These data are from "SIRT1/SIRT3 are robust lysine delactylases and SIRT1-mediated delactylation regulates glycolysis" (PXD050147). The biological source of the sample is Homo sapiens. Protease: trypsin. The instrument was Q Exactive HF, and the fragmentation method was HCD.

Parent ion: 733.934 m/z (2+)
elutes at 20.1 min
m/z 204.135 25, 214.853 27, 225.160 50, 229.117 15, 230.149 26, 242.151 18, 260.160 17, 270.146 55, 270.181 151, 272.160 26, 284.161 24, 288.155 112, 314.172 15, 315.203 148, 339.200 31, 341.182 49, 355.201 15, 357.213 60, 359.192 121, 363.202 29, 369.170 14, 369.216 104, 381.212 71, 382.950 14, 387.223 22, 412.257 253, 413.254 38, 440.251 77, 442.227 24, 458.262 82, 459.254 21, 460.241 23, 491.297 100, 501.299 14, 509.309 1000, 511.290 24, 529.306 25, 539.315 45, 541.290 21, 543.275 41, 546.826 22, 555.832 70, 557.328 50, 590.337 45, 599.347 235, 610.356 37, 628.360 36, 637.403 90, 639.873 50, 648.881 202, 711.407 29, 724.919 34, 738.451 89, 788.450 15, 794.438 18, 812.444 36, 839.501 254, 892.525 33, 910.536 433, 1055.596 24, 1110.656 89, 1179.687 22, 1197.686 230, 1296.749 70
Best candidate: AVVSK(lac)ATTKPPPAK - 75% or something unlisted - 25%
Peaks accounted for:
y3 315.20
y4 412.26
y5 509.31
y6 637.40
y7 738.45
y8 839.50
y9 910.54
y10 1110.66
y10++ 555.83
y11 1197.69
y11++ 599.35
y12 1296.75
y12++ 648.88
b3 270.18
b4 357.21
b5 557.33
b6 628.36
y9-H2O 892.53
y10-H2O++ 546.83
y11-H2O 1179.69
y11-H2O++ 590.34
y12-H2O++ 639.87
b4-H2O 339.20
b5-H2O 539.32
b6-H2O 610.36
b7-H2O 711.41
b8-H2O 812.44
TK internal 230.15
SK(lac)-CO internal 260.16
SK(lac)-H2O internal 270.15
K(lac)A internal 272.16
SK(lac) internal 288.16
SK(lac)A-H2O internal 341.18
SK(lac)A internal 359.19
PPPA internal 363.20
VSK(lac)-H2O internal 369.22
VSK(lac) internal 387.22
VSK(lac)A internal 458.26
SK(lac)AT internal 460.24